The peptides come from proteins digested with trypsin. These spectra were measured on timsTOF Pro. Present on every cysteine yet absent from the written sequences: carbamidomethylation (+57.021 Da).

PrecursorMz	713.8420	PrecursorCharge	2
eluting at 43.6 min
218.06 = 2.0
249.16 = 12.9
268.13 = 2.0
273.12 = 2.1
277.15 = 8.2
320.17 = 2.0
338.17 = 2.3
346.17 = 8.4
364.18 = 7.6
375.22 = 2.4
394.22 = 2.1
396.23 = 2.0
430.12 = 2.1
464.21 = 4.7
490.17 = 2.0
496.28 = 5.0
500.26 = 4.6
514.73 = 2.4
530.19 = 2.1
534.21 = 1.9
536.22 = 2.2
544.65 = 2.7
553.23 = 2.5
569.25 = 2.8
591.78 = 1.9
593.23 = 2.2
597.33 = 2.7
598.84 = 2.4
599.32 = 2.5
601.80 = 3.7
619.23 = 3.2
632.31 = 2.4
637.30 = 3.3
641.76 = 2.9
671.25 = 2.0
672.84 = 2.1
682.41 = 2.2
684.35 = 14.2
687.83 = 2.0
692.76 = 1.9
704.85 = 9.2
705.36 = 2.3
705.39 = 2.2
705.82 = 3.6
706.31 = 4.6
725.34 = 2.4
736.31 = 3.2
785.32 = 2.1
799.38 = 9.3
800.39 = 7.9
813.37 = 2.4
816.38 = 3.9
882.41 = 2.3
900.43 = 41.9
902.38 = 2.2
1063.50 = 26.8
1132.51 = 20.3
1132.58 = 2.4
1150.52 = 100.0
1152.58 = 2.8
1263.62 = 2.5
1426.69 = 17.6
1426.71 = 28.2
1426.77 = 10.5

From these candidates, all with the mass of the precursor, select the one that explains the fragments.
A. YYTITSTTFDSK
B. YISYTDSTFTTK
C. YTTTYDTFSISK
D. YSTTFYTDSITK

Answer: B

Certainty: confident
Fragment annotation: 249.16 a2 | 277.15 b2 | 346.17 b3-H2O | 364.18 b3 | 496.28 y4 | 597.33 y5 | 632.31 y11²⁺ | 684.35 y6 | 704.85 p-H2O²⁺ | 799.38 y7 | 882.41 y8-H2O | 900.43 y8 | 1063.50 y9 | 1132.51 y10-H2O | 1150.52 y10 | 1263.62 y11